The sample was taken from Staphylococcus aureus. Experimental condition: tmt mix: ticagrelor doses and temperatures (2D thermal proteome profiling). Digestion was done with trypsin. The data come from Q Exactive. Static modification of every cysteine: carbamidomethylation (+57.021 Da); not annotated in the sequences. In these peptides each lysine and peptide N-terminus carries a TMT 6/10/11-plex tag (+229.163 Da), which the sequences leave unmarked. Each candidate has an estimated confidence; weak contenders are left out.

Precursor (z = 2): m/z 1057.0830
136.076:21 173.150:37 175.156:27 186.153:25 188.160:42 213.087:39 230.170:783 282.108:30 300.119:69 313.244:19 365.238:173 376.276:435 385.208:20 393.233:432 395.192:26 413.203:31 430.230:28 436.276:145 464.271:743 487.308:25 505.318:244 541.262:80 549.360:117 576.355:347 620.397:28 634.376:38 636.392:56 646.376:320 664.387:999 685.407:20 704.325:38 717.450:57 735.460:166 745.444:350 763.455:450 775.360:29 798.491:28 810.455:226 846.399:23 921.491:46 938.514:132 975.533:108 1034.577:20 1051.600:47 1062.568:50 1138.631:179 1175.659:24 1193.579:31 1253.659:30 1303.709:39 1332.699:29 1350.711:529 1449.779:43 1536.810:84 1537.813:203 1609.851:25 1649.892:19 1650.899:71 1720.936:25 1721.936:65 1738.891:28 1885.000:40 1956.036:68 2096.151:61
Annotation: 136.08 (Imm-Y), 213.09 (int(PD)), 230.17 (cleaved tag), 282.11 (int(PDS-18)), 300.12 (int(PDS)), 365.24 (a1), 376.28 (y1), 393.23 (b1), 413.20 (int(PDSL)), 436.28 (a2), 464.27 (b2), 487.31 (y2-18), 505.32 (y2), 541.26 (int(PDSLQ)), 549.36 (a3), 576.36 (y3), 636.39 (a4), 646.38 (b4-18), 664.39 (b4), 704.33 (int(PDSLQY)), 735.46 (a5), 745.44 (b5-18), 763.46 (b5), 810.46 (y5), 921.49 (y6-17), 938.51 (y6), 975.53 (b7), 1034.58 (y7-17), 1051.60 (y7), 1062.57 (b8), 1138.63 (y8), 1175.66 (b9), 1253.66 (y9), 1303.71 (b10), 1332.70 (y10-18), 1350.71 (y10), 1449.78 (y11), 1536.81 (y12), 1537.81 (b12), 1649.89 (y13), 1720.94 (y14)
Peptide call: YAISVPDSLQYAAEK 0.99
Calculated monoisotopic mass: 2112.1509 Da
Bonds covered: 13 of 14
Order not shown by the fragments: Y11-A12